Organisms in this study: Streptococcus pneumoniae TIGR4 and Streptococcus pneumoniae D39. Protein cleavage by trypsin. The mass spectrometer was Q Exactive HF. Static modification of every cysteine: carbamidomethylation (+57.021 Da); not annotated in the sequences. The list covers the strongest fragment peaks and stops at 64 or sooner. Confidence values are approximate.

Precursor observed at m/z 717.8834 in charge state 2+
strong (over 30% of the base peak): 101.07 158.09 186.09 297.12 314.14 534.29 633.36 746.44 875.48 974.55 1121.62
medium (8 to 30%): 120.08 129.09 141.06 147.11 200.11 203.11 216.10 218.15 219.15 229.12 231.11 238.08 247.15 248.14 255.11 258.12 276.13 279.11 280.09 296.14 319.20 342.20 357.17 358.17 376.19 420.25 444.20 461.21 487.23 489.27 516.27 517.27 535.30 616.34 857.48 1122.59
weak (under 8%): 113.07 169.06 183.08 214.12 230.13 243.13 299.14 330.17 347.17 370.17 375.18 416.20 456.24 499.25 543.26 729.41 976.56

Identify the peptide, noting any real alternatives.
NAQFVELVNTTAK
Probability correct: 99%
Next best: none found

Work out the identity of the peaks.
b3 (314.14), Imm-Q (101.07), y8 (875.48), y5 (534.29), y9 (974.55), a2 (158.09), y7 (746.44), y6 (633.36), b2 (186.09), y10 (1121.62), b3-NH3 (297.12), y4 (420.25), y3 (319.20), b4 (461.21), int(QF-CO) (248.14), y2 (218.15), y6-NH3 (616.34), int(FVE) (376.19), int(VEL) (342.20), int(QF) (276.13), b3-H2O (296.14), int(FV-CO) (219.15), int(FVE-H2O) (358.17), y5-NH3 (517.27), Imm-F (120.08), y1 (147.11), y8-H2O (857.48), int(FVEL) (489.27), int(FV) (247.15), int(NT) (216.10), y5-H2O (516.27), b2-NH3 (169.06), int(ELVN) (456.24), int(EL) (243.13), int(VN) (214.12), b5-NH3 (543.26), y7-NH3 (729.41)

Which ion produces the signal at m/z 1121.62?
The peak at m/z 1121.62 is assigned to y10, which represents the last 10 residues (FVELVNTTAK), charge 1+.

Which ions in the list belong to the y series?
y1, y2, y3, y4, y5, y6, y7, y8, y9 and y10.